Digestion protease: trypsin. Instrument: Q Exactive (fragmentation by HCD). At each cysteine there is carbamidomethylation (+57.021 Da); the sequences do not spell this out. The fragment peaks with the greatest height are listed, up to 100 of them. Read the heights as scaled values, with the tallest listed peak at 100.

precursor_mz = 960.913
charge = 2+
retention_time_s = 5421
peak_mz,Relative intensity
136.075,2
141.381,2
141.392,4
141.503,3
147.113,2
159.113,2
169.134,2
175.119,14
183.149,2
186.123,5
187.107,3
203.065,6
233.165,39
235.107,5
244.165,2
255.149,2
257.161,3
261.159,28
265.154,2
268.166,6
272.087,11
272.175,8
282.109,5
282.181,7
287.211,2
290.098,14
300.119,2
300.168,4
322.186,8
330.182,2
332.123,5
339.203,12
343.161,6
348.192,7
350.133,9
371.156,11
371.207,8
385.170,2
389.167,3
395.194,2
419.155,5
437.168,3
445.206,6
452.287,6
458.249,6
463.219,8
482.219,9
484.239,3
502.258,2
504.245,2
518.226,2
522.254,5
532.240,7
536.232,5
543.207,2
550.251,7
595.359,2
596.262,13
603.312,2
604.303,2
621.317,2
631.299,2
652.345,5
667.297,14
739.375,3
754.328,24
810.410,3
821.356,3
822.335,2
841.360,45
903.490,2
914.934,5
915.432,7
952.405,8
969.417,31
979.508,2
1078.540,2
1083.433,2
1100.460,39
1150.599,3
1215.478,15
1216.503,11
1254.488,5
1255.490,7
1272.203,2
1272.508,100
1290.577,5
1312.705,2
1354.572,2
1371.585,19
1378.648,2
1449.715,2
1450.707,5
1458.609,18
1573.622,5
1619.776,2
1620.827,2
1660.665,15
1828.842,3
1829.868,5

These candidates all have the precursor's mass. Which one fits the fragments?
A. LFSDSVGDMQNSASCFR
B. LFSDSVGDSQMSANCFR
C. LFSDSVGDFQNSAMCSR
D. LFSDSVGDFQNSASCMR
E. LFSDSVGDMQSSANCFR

Answer: E

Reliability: 0.99
Ion assignments:
159.113: int(SV-CO)
175.119: y(1)
187.107: int(SV)
203.065: int(SD)
233.165: a(2)
235.107: int(FS)
261.159: b(2)
272.087: int(SDS-H2O)
290.098: int(SDS)
322.186: y(2)
330.182: b(3)-H2O
332.123: int(FSD-H2O)
348.192: b(3)
350.133: int(FSD)
389.167: int(SDSV)
437.168: int(FSDS)
445.206: b(4)-H2O
463.219: b(4)
482.219: y(3)
522.254: a(5)
532.240: b(5)-H2O
550.251: b(5)
596.262: y(4)
631.299: b(6)-H2O
667.297: y(5)
754.328: y(6)
821.356: b(8)
822.335: y(15)-NH3++
841.360: y(7)
952.405: b(9)
969.417: y(8)
1083.433: y(9)-NH3
1100.460: y(9)
1215.478: y(10)
1254.488: y(11)-H2O
1255.490: y(11)-NH3
1272.508: y(11)
1371.585: y(12)
1458.609: y(13)
1573.622: y(14)
1660.665: y(15)
Probably mixed in: AGKPVAALITEPIQAEGGDNHASPNFFK [z=3] - y(1) 147.113, b(3) 257.161, b(7) 595.359, y(5) 652.345, y(6) 739.375, y(7) 810.410, y(12) 1290.577